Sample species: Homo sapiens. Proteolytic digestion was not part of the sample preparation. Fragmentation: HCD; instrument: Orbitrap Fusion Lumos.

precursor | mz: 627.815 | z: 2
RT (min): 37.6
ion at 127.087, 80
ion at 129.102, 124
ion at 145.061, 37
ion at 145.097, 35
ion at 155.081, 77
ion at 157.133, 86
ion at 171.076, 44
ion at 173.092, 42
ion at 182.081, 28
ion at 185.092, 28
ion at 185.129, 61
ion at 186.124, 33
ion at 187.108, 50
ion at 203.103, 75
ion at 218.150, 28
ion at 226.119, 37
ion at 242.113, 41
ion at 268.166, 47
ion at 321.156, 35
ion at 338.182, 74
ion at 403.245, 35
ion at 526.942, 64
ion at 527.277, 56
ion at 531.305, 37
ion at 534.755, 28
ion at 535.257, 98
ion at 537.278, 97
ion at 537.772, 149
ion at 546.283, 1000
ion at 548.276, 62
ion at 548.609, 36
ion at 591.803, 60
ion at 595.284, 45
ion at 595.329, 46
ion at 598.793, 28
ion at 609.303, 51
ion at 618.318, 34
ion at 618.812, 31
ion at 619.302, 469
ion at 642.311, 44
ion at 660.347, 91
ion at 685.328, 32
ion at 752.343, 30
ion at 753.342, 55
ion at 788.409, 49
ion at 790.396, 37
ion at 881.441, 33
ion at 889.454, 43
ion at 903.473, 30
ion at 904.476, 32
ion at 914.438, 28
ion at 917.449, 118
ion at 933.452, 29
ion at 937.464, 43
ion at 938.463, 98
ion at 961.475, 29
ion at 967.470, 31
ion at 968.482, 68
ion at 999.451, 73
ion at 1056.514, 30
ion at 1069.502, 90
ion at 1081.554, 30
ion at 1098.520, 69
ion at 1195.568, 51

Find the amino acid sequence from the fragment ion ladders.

At charge 2+, a precursor m/z of 627.815 gives a neutral mass of 1253.615 Da.

From a start of water plus a proton (19.018), the y ions read from the C-terminal end:
y1 182.081: +163.063 = Y
y2 338.182: +156.101 = R
y4 595.284: +257.102 = perhaps A + W, or E + Q (order unknown)
y(n) 999.451: +404.167 = an unassigned stretch
y(n) 1098.520: +99.069 = V
Subtracting the last y ion from MH+: 156.10 = R

b ladder as read from the N-terminus, with a proton (1.007) as the base:
b(n) 403.245: +402.238 = an unassigned stretch
b(n) 531.305: +128.060 = Q
b(n) 660.347: +129.042 = E
b(n) 788.409: +128.062 = Q
b(n) 917.449: +129.040 = E
Step from the final b ion to the whole peptide (MH+ - H2O): 319.16 = perhaps R + Y (order unknown)

Between the cleavages of b 403.245 and y 999.451, by the precursor mass: 147.07 = F

Match: RVFQEQERY, calculated mass 1253.615 Da.

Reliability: 99%
Ions assigned: {"182.081": "y1", "321.156": "y2-NH3", "338.182": "y2", "403.245": "b3", "531.305": "b4", "537.278": "b8++", "595.284": "y4", "618.812": "precursor-H2O++", "619.302": "precursor-NH3++", "660.347": "b5", "788.409": "b6", "889.454": "a7", "917.449": "b7", "999.451": "y7", "1056.514": "b8-NH3", "1098.520": "y8"}